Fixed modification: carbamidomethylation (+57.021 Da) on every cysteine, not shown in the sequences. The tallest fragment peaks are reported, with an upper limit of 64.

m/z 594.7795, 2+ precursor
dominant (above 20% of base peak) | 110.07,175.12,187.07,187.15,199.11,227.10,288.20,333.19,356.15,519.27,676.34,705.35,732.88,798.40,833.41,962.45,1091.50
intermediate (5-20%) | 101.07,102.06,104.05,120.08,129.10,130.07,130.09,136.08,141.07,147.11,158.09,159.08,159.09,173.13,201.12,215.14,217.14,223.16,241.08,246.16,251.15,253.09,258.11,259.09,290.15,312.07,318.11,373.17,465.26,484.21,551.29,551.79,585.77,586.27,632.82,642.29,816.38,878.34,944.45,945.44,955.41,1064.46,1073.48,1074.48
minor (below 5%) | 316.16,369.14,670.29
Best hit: PEEQWWSAR (99%)
Mods: none
Formula: C54H73N15O16
Error: +7.1 ppm
Matched intensity: 62%
Backbone bonds with an ion: 8 of 8
Neutral mass: 1187.544 Da
Stretches of unproven order: none
Peak assignments:
a2 199.11
b2 227.10
y7 962.45
y5 705.35
y4 519.27
y8 1091.50
y1 175.12
y3 333.19
y6 833.41
b3 356.15
b4 484.21
imm. W 159.09
int(SA) 159.08
imm. E 102.06
y6-NH3 816.38
y2 246.16
p-NH3(2+) 586.27
int(SA-H2O) 141.07
int(EE-H2O) 241.08
y1-NH3 158.09
int(EQ) 258.11
y7-H2O 944.45
y8-H2O 1073.48
a5 642.29
p-H2O(2+) 585.77
int(EE) 259.09
imm. Q 101.07
b5 670.29
y3-NH3 316.16

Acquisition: The sample derives from Homo sapiens. Digested with trypsin. The technique used to fragment the peptides was HCD.